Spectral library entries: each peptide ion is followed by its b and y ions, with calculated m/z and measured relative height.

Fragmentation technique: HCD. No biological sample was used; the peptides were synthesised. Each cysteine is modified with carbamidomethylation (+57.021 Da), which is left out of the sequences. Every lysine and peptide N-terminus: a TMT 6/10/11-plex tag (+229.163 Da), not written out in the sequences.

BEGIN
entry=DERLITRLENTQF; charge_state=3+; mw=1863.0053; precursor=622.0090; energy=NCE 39
ProductMz	Height %	Ion
166.086	26.0	y1
294.145	2.0	y2
315.674	22.0	b3(2+)
345.197	100.0	b1
372.216	4.0	b4(2+)
395.193	1.0	y3
428.758	3.0	b5(2+)
474.240	8.0	b2
479.282	5.0	b6(2+)
557.333	4.0	b7(2+)
678.396	11.0	b9(2+)
695.894	5.0	y11(2+)
735.417	5.0	b10(2+)
760.415	23.0	y12(2+)
785.941	4.0	b11(2+)
1008.511	2.0	y8
1121.595	2.0	y9
1234.679	3.0	y10
END

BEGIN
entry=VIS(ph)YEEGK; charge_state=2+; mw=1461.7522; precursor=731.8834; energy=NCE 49
ProductMz	Height %	Ion
329.239	100.0	b1
376.276	30.0	y1
433.297	38.0	y2
442.323	21.0	b2
562.340	15.0	y3
691.382	8.0	y4
854.446	3.0	y5
END

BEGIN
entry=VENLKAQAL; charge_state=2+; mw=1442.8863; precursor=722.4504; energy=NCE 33
ProductMz	Height %	Ion
132.102	1.0	y1
203.139	1.0	y2
329.239	32.0	b1
331.198	1.0	y3
458.281	22.0	b2
521.837	36.0	b5(2+)
557.355	33.0	b6(2+)
572.324	12.0	b3
621.385	100.0	b7(2+)
656.903	76.0	b8(2+)
685.408	12.0	b4
759.493	11.0	y5
872.577	4.0	y6
986.620	12.0	y7
1042.666	1.0	b5
1113.703	2.0	b6
1115.662	15.0	y8
END

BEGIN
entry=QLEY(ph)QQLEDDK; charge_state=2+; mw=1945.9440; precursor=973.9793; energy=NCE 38
ProductMz	Height %	Ion
358.229	85.0	b1
376.276	100.0	y1
471.313	34.0	b2
491.303	52.0	y2
600.355	43.0	b3
606.330	22.0	y3
735.372	21.0	y4
843.385	13.0	b4
848.456	15.0	y5
971.444	10.0	b5
976.515	9.0	y6
1099.502	11.0	b6
1104.573	6.0	y7
1212.586	4.0	b7
1341.629	5.0	b8
1347.603	4.0	y8
1456.656	4.0	b9
1571.683	4.0	b10
END

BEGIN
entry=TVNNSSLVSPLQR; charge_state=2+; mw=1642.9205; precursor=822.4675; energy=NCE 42
ProductMz	Height %	Ion
175.119	93.0	y1
303.178	14.0	y2
331.218	100.0	b1
416.262	2.0	y3
430.286	32.0	b2
513.314	32.0	y4
544.329	23.0	b3
600.346	18.0	y5
658.372	17.0	b4
699.415	10.0	y6
745.404	16.0	b5
812.499	6.0	y7
832.436	37.0	b6
899.531	9.0	y8
945.520	22.0	b7
986.563	8.0	y9
1044.589	9.0	b8
1100.606	7.0	y10
1131.621	6.0	b9
1214.649	9.0	y11
1313.717	7.0	y12
1469.816	3.0	b12
END